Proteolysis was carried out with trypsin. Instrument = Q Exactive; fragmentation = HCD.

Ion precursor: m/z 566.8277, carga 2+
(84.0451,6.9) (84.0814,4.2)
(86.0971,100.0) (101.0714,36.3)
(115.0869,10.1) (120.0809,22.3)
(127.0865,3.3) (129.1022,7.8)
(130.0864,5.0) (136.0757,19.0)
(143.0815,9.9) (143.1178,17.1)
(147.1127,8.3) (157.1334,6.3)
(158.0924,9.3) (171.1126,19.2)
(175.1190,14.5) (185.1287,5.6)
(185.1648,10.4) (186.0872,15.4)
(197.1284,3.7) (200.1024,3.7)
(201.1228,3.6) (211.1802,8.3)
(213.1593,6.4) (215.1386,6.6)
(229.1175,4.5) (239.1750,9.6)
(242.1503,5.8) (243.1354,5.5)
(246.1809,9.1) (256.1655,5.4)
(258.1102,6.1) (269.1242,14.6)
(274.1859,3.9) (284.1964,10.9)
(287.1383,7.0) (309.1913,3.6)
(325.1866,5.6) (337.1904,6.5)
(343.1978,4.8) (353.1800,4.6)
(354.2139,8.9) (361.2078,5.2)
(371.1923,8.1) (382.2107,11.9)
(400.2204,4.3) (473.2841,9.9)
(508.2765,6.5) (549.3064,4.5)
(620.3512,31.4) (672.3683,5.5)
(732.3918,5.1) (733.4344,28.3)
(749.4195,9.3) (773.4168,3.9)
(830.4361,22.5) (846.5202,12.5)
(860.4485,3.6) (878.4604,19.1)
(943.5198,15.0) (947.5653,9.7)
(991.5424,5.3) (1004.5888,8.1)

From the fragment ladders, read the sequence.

Precursor m/z 566.8277 at 2+ works out to 1131.641 Da neutral mass.

For the y series, read from the C-terminus and start from water plus a proton (19.018):
y1 175.1190: +156.1012 = R
y? 473.2841: +298.1651 = a stretch of undetermined residues
y? 620.3512: +147.0671 = F
y? 733.4344: +113.0832 = L/I
y? 846.5202: +113.0858 = L/I
y? 947.5653: +101.0451 = T
y? 1004.5888: +57.0235 = G
The gap from the last y ion to the whole peptide (MH+) is 128.06, which corresponds to A with the terminal +57.02

The b series is read from the N-terminus and starts from a proton (1.007):
b2 186.0872: +185.0799 = possibly A + N, or G + Q
b3 287.1383: +101.0511 = T
b4 400.2204: +113.0821 = L/I

Sequence with mass gaps: (cam)-AGTLLF<298.1651>R. Read L as L or I.

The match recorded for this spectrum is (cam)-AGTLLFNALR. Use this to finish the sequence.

- NAL: calculated 298.164, observed 298.1651
Its calculated mass is 1131.640 Da, and the precursor gives 1131.641.

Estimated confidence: fairly high, 85%
Interpreted peaks:
- immonium L/I, 86.0971
- a1, 101.0714
- immonium F, 120.0809
- internal AL-CO, 157.1334
- a2, 158.0924
- y1, 175.1190
- internal AL, 185.1287
- b2, 186.0872
- internal TL-H2O, 197.1284
- internal TL, 215.1386
- b3-H2O, 269.1242
- b3, 287.1383
- b4-H2O, 382.2107
- b4, 400.2204
- y4, 473.2841
- y5, 620.3512
- y6, 733.4344
- y7, 846.5202
- y8, 947.5653
- y9, 1004.5888